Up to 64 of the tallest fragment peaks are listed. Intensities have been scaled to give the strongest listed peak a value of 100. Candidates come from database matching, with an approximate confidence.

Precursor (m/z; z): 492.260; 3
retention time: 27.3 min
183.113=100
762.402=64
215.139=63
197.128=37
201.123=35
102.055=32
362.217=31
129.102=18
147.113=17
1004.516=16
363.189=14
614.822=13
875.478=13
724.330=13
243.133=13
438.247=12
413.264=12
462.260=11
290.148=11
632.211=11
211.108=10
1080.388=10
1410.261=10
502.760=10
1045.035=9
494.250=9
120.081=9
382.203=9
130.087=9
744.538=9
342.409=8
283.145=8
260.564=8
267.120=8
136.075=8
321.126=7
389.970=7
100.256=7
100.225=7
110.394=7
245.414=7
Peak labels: y1 147.11, y3 363.19, y4 462.26, y7 762.40, y8 875.48, y8 2+ 438.25, y9 1004.52, y9 2+ 502.76, y1-H2O 129.10, y1-NH3 130.09, y9-NH3 2+ 494.25, y11-H2O 2+ 614.82, b2-H2O 211.11, a1 102.06, a2 201.12
Possible sequences:
  EVEIEIGDKVSEK: very strong, 99%
PTMs: none; Chemical formula: C63H107N15O25; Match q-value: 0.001; Protein's organism: Clostridioides difficile

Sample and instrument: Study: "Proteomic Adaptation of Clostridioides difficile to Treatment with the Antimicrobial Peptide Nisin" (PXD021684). The origin of the sample is Clostridioides difficile 630. Sample conditions: strain: 630Δerm; genotype: wild type; material: cells; medium: brain heart infusion; treatment: none (control, before nisin); time: 0 min; extract: membrane fraction; method: Q Exactive, top10 DDA. Proteins were proteolysed with trypsin. Fragmentation technique: HCD.